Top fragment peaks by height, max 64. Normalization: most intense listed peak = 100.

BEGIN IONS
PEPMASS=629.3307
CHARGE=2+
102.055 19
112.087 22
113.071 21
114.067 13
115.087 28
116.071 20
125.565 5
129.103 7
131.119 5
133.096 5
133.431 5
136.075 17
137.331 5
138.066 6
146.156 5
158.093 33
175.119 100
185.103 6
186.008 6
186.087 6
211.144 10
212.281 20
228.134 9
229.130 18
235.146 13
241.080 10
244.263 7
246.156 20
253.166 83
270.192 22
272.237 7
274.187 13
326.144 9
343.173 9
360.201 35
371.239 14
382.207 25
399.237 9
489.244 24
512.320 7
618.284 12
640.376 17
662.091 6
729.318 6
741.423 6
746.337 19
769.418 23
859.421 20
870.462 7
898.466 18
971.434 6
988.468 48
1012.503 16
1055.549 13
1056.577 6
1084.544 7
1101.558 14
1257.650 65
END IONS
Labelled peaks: y1 = 175.119, y2 = 246.156, y3 = 360.201, y4 = 489.244, y5 = 618.284, y6 = 746.337, y7 = 859.421, y8 = 988.468, b2 = 270.192, b3 = 399.237, b4 = 512.320, b5 = 640.376, b6 = 769.418, b7 = 898.466, b8 = 1012.503, y1-NH3 = 158.093, y2-NH3 = 229.130, y3-NH3 = 343.173, y6-NH3 = 729.318, y8-NH3 = 971.434, b2-NH3 = 253.166, b3-NH3 = 382.207, a3 = 371.239, a6 = 741.423, a7 = 870.462, parent = 1257.650, NA internal = 186.087, E immonium = 102.055, R-NH3 immonium = 112.087
Ranked matches:
#1 LRELQEENAR (very high, 99%)
Modified residues: none
Molecular formula: C51H88N18O19
Theoretical neutral mass: 1256.6473 Da
Bond coverage: 8 of 9
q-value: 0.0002
Residues whose order the peaks leave open: L1-R2

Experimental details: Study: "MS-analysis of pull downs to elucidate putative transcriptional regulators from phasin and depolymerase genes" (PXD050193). Sample species: Cupriavidus necator H16. Sample conditions: strain: Re2058/pCB113 (derived from H16); material: promoter pull-down eluate from crude protein extract; medium: mineral salts medium with canola oil and urea; treatment: promoter DNA pull-down. Digestion of the proteins employed trypsin. Source instrument: Q Exactive HF. Fragment m/z values are singly charged equivalents where a charge could be assigned, and as recorded otherwise.